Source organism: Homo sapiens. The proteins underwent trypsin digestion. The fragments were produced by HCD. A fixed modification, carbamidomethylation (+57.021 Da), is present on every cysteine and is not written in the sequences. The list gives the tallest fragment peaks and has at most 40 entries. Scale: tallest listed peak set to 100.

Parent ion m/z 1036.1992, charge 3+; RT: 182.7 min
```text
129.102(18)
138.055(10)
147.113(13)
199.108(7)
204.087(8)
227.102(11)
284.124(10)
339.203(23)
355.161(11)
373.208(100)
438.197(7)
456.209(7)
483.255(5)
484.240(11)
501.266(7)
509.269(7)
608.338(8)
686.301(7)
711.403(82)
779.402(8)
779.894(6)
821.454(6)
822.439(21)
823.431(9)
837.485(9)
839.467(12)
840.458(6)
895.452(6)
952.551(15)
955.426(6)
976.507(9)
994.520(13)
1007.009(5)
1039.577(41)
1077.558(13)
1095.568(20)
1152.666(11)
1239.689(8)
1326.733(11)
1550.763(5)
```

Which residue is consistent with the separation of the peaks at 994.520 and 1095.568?
Peak-to-peak difference 101.048; matches threonine (T), residue mass 101.048.

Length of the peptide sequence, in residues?
Number of residues: 29.

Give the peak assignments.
{"147.11": "y1 +K", "373.21": "y3 +PE", "501.27": "y4 +Q", "711.40": "y6 +PL", "839.47": "y7 +Q", "952.55": "y8 +L", "1039.58": "y9 +S", "1152.67": "y10 +I", "1239.69": "y11 +S", "1326.73": "y12 +S", "484.24": "b4", "895.45": "b8", "994.52": "b9 +V", "1095.57": "b10 +T", "1550.76": "b15", "129.10": "y1-H2O", "483.26": "y4-H2O", "821.45": "y7-H2O", "822.44": "y7-NH3", "976.51": "b9-H2O", "1077.56": "b10-H2O", "199.11": "int TP", "227.10": "int PE", "284.12": "int PGE", "339.20": "int LQP", "355.16": "int QPE", "456.21": "int PGEAT", "509.27": "int PSPNI", "608.34": "int PSPNIV"}

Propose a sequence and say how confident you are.
EEKPSPNIVTPGEATTESSISLQPLQPEK 99%

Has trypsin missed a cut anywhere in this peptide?
There are none.

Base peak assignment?
m/z 373.208 is y3: the last 3 residues (PEK), charge 1+.